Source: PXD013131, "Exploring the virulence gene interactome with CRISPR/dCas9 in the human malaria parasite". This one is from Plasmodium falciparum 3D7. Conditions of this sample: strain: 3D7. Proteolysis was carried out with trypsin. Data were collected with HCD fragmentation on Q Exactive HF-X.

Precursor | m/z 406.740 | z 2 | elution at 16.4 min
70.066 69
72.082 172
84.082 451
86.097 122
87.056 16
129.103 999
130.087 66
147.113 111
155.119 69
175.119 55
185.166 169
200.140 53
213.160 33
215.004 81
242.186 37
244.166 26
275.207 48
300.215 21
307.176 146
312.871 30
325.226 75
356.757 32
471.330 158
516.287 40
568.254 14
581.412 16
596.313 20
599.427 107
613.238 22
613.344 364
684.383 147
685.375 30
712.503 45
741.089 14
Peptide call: KAPNNLR
ID confidence: 98%
Molecular formula: C34H61N13O10
Bonds covered: 4 of 6
Species: Plasmodium falciparum
Observed mass: 811.465 Da
Marked peaks:
| m/z | ion |
|---|---|
| 70.066 | imm(P) |
| 84.082 | imm(K-NH3) |
| 86.097 | imm(L/I) |
| 87.056 | imm(N) |
| 175.119 | y1 |
| 200.140 | b2 |
| 307.176 | y5++ |
| 516.287 | y4 |
| 596.313 | y5-NH3 |
| 613.344 | y5 |
| 684.383 | y6 |